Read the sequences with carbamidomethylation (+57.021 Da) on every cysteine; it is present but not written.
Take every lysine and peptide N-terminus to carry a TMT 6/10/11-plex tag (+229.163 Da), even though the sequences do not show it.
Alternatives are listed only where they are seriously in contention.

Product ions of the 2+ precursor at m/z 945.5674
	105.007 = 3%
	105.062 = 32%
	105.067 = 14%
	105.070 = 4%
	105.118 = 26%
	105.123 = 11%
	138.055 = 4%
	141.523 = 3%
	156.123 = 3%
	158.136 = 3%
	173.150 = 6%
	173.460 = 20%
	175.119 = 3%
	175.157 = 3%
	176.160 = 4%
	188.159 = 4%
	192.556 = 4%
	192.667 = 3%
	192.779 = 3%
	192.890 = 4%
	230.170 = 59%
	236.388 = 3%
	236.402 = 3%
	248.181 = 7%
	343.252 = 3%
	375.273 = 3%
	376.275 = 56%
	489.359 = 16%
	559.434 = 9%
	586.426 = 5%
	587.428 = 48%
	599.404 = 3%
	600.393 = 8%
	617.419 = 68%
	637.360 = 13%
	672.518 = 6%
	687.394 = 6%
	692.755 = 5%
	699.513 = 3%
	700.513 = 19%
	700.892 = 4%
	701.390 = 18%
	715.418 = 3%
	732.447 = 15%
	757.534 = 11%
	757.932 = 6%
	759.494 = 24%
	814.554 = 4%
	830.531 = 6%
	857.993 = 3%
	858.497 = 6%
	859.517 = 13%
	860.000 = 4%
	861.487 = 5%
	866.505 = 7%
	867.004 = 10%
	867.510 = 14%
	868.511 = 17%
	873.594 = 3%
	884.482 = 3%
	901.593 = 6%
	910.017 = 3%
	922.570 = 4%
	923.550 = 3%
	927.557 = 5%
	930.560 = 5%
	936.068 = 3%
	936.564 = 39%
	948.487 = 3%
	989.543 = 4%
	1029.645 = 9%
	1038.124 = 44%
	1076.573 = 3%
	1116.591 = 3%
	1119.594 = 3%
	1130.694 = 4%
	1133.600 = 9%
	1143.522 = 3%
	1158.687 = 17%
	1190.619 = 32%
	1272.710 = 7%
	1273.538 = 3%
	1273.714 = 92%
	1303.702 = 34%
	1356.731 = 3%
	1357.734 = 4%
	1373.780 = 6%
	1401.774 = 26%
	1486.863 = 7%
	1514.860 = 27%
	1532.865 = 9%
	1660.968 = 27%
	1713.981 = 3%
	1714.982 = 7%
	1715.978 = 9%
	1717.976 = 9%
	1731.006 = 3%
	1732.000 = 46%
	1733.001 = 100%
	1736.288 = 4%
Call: KLGGSQEDQIK [99%]
Chemical formula: C74[13C]12H147N18[15N]3O25; Monoisotopic mass: 1889.1191 Da; Precursor error: +0.6 ppm; Explained intensity: 52%; Backbone bonds with an ion: 10 of 10; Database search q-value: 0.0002; Source protein: Transaldolase (TALDO1, P37837); Organism: Homo sapiens; Residues whose order the peaks leave open: none
Fragment ions:
mz,ion
376.275,y1
489.359,y2
617.419,y3
732.447,y4
861.487,y5
989.543,y6
1076.573,y7
1133.600,y8
1190.619,y9
1303.702,y10
587.428,b1
700.513,b2
757.534,b3
814.554,b4
901.593,b5
1029.645,b6
1158.687,b7
1273.714,b8
637.360,b8 2+
1401.774,b9
701.390,b9 2+
1514.860,b10
757.932,b10 2+
599.404,y3-H2O
600.393,y3-NH3
715.418,y4-NH3
559.434,a1
672.518,a2
873.594,a5
1130.694,a7
1373.780,a9
1486.863,a10
936.564,precursor-H2O 2+
230.170,whole tag

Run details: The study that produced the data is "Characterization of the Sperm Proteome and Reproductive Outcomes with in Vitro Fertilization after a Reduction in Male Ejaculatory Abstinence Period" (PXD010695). Sample: Homo sapiens. Proteins were proteolysed with trypsin. The spectra come from Orbitrap Fusion, and fragmentation was by HCD.